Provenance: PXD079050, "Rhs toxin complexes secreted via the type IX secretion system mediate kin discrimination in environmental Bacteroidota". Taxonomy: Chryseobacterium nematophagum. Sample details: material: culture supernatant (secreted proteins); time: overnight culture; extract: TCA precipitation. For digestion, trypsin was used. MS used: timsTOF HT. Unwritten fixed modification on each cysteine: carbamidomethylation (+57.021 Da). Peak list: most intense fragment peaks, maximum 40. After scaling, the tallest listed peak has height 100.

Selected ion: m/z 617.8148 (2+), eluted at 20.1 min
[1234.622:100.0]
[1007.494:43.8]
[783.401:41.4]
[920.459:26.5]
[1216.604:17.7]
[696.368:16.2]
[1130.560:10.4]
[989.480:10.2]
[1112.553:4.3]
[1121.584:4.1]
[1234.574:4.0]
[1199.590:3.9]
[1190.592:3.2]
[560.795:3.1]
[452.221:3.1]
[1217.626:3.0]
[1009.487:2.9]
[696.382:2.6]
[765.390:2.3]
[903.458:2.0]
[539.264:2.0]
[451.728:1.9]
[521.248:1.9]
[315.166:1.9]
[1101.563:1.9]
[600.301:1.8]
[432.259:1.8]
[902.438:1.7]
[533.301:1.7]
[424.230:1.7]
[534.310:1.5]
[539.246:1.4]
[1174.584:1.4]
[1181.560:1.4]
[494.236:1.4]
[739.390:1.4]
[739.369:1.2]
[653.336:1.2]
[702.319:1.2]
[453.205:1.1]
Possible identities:
1. NISHSYTGTVR	99%
Theoretical neutral mass: 1233.6102 Da; Bond coverage: 7 of 10; Source protein: YaiO family outer membrane beta-barrel protein (yaiO, A0A3M7TK51); Residues: 317-327; Order not fixed by the main ion series: G8-R11
Peak labels: 315.166: b3, 424.230: a4, 432.259: y4, 451.728: y8-H2O++, 452.221: b4, 521.248: b5-H2O, 533.301: y5, 539.264: b5, 560.795: y10++, 696.368: y6, 702.319: b6, 765.390: y7-H2O, 783.401: y7, 902.438: y8-H2O, 920.459: y8, 989.480: y9-H2O, 1007.494: y9, 1234.622: precursor